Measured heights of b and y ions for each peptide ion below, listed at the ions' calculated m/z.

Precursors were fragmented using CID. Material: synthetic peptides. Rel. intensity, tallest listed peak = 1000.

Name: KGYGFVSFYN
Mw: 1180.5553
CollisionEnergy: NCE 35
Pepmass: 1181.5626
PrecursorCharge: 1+
ions:
  530.225: 20  # y4
  553.277: 100  # b5
  629.293: 20  # y5
  652.345: 350  # b6
  739.377: 150  # b7
  776.361: 30  # y6
  833.383: 30  # y7
  886.446: 490  # b8
  996.446: 40  # y8
  1049.509: 1000  # b9
  1053.468: 190  # y9

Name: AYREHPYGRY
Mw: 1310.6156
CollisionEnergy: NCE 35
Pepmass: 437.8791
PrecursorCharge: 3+
ions:
  328.164: 1000  # y5^2
  329.159: 170  # b5^2
  377.685: 20  # b6^2
  395.204: 130  # y3
  396.693: 30  # y6^2
  539.265: 10  # y8^2
  558.267: 150  # y4
  655.320: 130  # y5
  657.310: 460  # b5

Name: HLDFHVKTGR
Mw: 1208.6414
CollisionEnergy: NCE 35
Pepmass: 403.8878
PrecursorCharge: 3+
ions:
  175.119: 60  # y1
  183.592: 10  # b3^2
  231.145: 30  # y4^2
  232.140: 30  # y2
  251.150: 200  # b2
  257.126: 30  # b4^2
  280.679: 130  # y5^2
  325.656: 460  # b5^2
  333.188: 330  # y3
  349.209: 240  # y6^2
  366.177: 480  # b3
  375.190: 160  # b6^2
  422.743: 1000  # y7^2
  439.238: 50  # b7^2
  461.283: 760  # y4
  480.257: 610  # y8^2
  489.761: 20  # b8^2
  513.246: 200  # b4
  518.272: 30  # b9^2
  536.799: 470  # y9^2
  560.352: 440  # y5
  650.305: 240  # b5
  697.410: 20  # y6
  749.373: 50  # b6

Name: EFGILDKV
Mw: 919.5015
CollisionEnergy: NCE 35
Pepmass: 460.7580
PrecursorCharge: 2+
ions:
  246.181: 100  # y2
  277.118: 30  # b2
  361.208: 360  # y3
  402.219: 120  # b7^2
  447.224: 40  # b4
  474.292: 1000  # y4
  560.308: 40  # b5
  587.376: 10  # y5
  644.398: 120  # y6
  803.430: 30  # b7

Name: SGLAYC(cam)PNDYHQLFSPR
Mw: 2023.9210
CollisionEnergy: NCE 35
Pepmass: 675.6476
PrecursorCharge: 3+
ions:
  258.145: 90  # b3
  329.182: 90  # b4
  359.204: 20  # y3
  442.741: 10  # y7^2
  492.245: 100  # b5
  506.272: 20  # y4
  524.272: 80  # y8^2
  581.786: 10  # y9^2
  619.356: 30  # y5
  638.807: 20  # y10^2
  639.764: 10  # b11^2
  652.276: 80  # b6
  687.333: 420  # y11^2
  747.415: 20  # y6
  760.335: 20  # b13^2
  767.349: 690  # y12^2
  848.880: 1000  # y13^2
  863.372: 10  # b8
  884.474: 670  # y7
  940.941: 20  # y15^2
  978.399: 20  # b9
  1047.537: 10  # y8

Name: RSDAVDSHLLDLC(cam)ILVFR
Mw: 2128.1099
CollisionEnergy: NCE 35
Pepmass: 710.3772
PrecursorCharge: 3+
ions:
  215.606: 10  # b4^2
  244.140: 40  # b2
  322.187: 90  # y2
  324.216: 20  # y5^2
  359.167: 90  # b3
  366.170: 20  # b7^2
  404.231: 20  # y6^2
  421.256: 560  # y3
  430.204: 30  # b4
  434.699: 800  # b8^2
  460.773: 30  # y7^2
  491.241: 570  # b9^2
  518.286: 50  # y8^2
  529.273: 80  # b5
  534.340: 280  # y4
  547.783: 320  # b10^2
  574.828: 90  # y9^2
  605.297: 1000  # b11^2
  631.370: 60  # y10^2
  644.300: 650  # b6
  647.424: 220  # y5
  661.839: 350  # b12^2
  699.900: 200  # y11^2
  731.332: 300  # b7
  741.854: 90  # b13^2
  743.416: 430  # y12^2
  798.396: 250  # b14^2
  800.929: 40  # y13^2
  807.455: 400  # y6
  850.464: 60  # y14^2
  854.938: 390  # b15^2
  868.391: 200  # b8
  885.982: 100  # y15^2
  904.472: 180  # b16^2
  920.539: 350  # y7
  943.496: 240  # y16^2
  978.006: 110  # b17^2
  981.475: 70  # b9
  987.012: 60  # y17^2
  1035.566: 510  # y8
  1094.559: 80  # b10
  1148.650: 560  # y9
  1209.586: 20  # b11
  1261.734: 180  # y10

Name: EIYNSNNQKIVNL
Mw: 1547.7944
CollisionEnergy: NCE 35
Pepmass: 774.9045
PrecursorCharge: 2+
ions:
  243.134: 20  # b2
  246.145: 210  # y2
  345.213: 130  # y3
  357.729: 20  # y6^2
  406.197: 20  # b3
  458.297: 60  # y4
  515.288: 60  # y9^2
  520.240: 30  # b4
  546.259: 50  # b9^2
  572.309: 60  # y10^2
  586.392: 210  # y5
  602.801: 220  # b10^2
  607.272: 40  # b5
  652.336: 320  # b11^2
  653.841: 200  # y11^2
  709.357: 800  # b12^2
  710.383: 1000  # y12^2
  714.451: 70  # y6
  721.315: 50  # b6
  828.494: 70  # y7
  835.358: 30  # b7
  942.537: 70  # y8
  963.417: 80  # b8
  1029.569: 90  # y9
  1091.512: 130  # b9
  1143.612: 90  # y10
  1204.596: 400  # b10
  1303.664: 890  # b11
  1306.675: 30  # y11

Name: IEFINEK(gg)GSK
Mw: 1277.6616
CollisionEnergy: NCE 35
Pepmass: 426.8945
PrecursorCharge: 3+
ions:
  147.113: 20  # y1
  243.134: 290  # b2
  267.156: 60  # y4^2
  331.677: 10  # y5^2
  388.698: 620  # y6^2
  390.202: 30  # b3
  445.241: 150  # y7^2
  503.286: 20  # b4
  518.775: 1000  # y8^2
  533.304: 150  # y4
  566.785: 50  # b9^2
  583.296: 380  # y9^2
  662.347: 10  # y5
  746.372: 40  # b6
  776.390: 80  # y6

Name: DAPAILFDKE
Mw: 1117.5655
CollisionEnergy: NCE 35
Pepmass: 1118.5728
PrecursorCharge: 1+
ions:
  355.161: 60  # b4
  391.182: 60  # y3
  468.245: 190  # b5
  538.251: 250  # y4
  581.329: 230  # b6
  651.335: 400  # y5
  728.398: 340  # b7
  764.419: 220  # y6
  835.456: 60  # y7
  843.425: 210  # b8
  932.509: 920  # y8
  971.520: 230  # b9
  1003.546: 1000  # y9

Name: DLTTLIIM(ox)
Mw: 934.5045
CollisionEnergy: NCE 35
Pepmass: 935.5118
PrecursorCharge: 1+
ions:
  279.137: 20  # y2
  392.221: 110  # y3
  431.214: 20  # b4
  505.305: 40  # y4
  544.298: 270  # b5
  606.353: 60  # y5
  657.382: 1000  # b6
  707.401: 70  # y6
  770.466: 580  # b7

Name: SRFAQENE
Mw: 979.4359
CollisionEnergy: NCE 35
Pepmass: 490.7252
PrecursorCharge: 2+
ions:
  148.060: 118  # y1
  244.140: 471  # b2
  262.103: 397  # y2
  360.177: 59  # b6^2
  391.146: 500  # y3
  417.199: 765  # b7^2
  447.209: 132  # y7^2
  462.246: 574  # b4
  519.205: 162  # y4
  590.305: 1000  # b5
  719.347: 676  # b6
  737.310: 544  # y6
  833.390: 618  # b7

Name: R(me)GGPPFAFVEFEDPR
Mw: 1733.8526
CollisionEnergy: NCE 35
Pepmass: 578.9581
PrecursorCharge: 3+
ions:
  228.146: 20  # b2
  258.624: 10  # y4^2
  272.172: 420  # y2
  285.167: 10  # b3
  332.158: 30  # y5^2
  349.193: 70  # b7^2
  382.220: 10  # b4
  387.199: 290  # y3
  396.680: 40  # y6^2
  422.727: 380  # b8^2
  446.214: 90  # y7^2
  472.261: 1000  # b9^2
  479.272: 10  # b5
  516.241: 290  # y4
  519.748: 120  # y8^2
  536.782: 840  # b10^2
  555.267: 50  # y9^2
  610.317: 440  # b11^2
  626.341: 40  # b6
  663.310: 400  # y5
  674.838: 800  # b12^2
  677.327: 30  # y11^2
  697.378: 120  # b7
  725.854: 20  # y12^2
  732.351: 660  # b13^2
  754.364: 40  # y13^2
  780.878: 30  # b14^2
  792.352: 480  # y6
  844.446: 160  # b8
  891.421: 80  # y7
  943.515: 70  # b9
  1038.489: 30  # y8
  1072.557: 20  # b10

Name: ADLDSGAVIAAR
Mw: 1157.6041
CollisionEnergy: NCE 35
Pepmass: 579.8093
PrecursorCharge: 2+
ions:
  175.119: 60  # y1
  187.071: 30  # b2
  246.156: 240  # y2
  300.155: 150  # b3
  300.695: 30  # y6^2
  317.193: 730  # y3
  372.722: 20  # y8^2
  415.182: 330  # b4
  430.277: 1000  # y4
  486.777: 590  # y10^2
  502.214: 360  # b5
  529.346: 730  # y5
  544.291: 150  # y11^2
  559.236: 270  # b6
  600.383: 280  # y6
  630.273: 480  # b7
  657.404: 790  # y7
  729.341: 710  # b8
  744.436: 1000  # y8
  842.425: 630  # b9
  859.463: 710  # y9
  913.463: 290  # b10
  972.547: 130  # y10
  984.500: 110  # b11